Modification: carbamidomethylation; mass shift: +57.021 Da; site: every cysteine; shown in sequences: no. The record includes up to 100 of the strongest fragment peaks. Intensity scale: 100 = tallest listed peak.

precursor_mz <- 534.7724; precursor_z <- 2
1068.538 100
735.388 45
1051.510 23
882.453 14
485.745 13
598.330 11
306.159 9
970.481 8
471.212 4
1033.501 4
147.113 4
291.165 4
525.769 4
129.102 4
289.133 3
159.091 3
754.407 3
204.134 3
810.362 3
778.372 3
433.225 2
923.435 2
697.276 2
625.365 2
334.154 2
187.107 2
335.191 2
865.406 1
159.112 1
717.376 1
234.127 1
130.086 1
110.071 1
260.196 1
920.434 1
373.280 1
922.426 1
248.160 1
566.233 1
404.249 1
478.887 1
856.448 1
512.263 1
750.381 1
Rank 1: WFHGHLSGK
Estimated probability: 0.99
Not ruled out: -
PTMs: none; Molecular formula: C51H69N15O11; Calculated monoisotopic mass: 1067.5301 Da; Precursor error: +0.1 ppm; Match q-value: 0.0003; Measured neutral mass: 1067.530 Da; Residues whose order the peaks leave open: G4-H5
What each peak is: imm(H) at 110.071; y1-18 at 129.102; y1-17 at 130.086; y1 at 147.113; imm(W) at 159.091; y2-17 at 187.107; y2 at 204.134; y3 at 291.165; a2 at 306.159; b2 at 334.154; y4 at 404.249; b3 at 471.212; precursor-18(2+) at 525.769; y6 at 598.330; y7-18 at 717.376; y7 at 735.388; a6 at 750.381; b6 at 778.372; b7 at 865.406; y8 at 882.453; b8 at 922.426; precursor at 1068.538

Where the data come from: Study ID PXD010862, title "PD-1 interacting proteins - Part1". The sample was obtained from Mus musculus. Experimental condition: material: CD4+ effector T cells; extract: Strep-Tactin affinity purification of PD-1 complexes. Proteins were cut into peptides with trypsin. MS instrument: Orbitrap Fusion Lumos. Fragments with a clear isotope pattern were recalculated as singly charged ions.